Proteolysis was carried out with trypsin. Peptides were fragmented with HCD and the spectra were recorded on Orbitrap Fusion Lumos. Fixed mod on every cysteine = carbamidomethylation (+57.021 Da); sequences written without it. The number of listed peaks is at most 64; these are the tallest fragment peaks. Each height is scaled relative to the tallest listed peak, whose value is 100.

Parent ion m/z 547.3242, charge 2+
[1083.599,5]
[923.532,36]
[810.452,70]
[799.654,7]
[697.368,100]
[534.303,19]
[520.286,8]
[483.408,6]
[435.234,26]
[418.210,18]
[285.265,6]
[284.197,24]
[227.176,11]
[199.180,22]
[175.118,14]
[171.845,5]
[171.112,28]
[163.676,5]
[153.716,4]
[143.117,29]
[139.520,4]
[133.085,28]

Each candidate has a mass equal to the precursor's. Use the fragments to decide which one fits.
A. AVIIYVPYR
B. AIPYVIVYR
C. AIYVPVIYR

A. How many b and y ions match? 8 for A, 1 for B and 1 for C.

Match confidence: 99%
Fragment ions: 143.117 [a2], 171.112 [b2], 175.118 [y1], 199.180 [int. II-CO], 227.176 [int. II], 284.197 [b3], 418.210 [y3-NH3], 435.234 [y3], 534.303 [y4], 697.368 [y5], 810.452 [y6], 923.532 [y7]